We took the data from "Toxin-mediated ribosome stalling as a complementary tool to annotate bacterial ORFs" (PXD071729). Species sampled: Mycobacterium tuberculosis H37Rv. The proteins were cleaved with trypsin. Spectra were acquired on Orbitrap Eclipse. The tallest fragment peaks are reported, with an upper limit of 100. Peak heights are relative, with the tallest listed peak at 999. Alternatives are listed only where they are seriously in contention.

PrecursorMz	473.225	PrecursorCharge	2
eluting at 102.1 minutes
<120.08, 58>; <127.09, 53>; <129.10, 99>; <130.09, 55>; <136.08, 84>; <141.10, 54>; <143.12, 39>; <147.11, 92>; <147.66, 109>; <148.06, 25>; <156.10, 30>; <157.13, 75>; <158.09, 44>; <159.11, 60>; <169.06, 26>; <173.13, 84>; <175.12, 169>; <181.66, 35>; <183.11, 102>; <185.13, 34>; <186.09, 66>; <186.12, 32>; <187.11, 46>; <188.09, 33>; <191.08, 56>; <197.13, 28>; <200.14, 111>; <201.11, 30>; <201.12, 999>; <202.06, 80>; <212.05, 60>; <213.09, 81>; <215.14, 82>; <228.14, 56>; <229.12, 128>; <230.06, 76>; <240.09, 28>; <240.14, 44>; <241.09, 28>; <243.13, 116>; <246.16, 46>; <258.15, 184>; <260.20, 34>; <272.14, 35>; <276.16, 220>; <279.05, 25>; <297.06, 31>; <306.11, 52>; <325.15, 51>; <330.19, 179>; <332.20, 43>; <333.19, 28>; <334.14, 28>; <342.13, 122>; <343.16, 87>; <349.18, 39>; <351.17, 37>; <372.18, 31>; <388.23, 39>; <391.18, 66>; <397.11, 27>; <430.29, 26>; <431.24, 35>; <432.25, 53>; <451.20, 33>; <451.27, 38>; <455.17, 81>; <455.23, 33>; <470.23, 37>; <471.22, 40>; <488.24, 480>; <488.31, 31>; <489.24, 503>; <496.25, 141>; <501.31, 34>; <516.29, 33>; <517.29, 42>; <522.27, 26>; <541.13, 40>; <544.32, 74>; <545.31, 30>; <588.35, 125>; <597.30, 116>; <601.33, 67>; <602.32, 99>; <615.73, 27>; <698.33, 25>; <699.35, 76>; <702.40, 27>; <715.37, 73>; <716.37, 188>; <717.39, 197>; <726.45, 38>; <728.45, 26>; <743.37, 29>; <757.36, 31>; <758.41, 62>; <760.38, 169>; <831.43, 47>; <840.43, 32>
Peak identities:
ion	m/z
y1	175.12
y3	349.18
y4	496.25
y5	597.30
b2	186.09
b2-NH3	169.06
a2	158.09
F immonium	120.08
Y immonium	136.08
Suggested sequence: ANYTFSSR
Confidence: good, 90%
Formula: C41H60N12O14
Calculated monoisotopic mass: 944.4352 Da
Bonds covered: 5 of 7
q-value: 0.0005
Protein match: Secreted protein (Rv2253, O53527)
Protein positions: 62-69
Residues the ladder does not order: A1-N2
Apparently also in the isolation window: DLNIPDEK/2 at m/z 472.24, with y1 147.11, b2 229.12, y2 276.16, b3 343.16, y3 391.18, y4 488.24, y6 715.37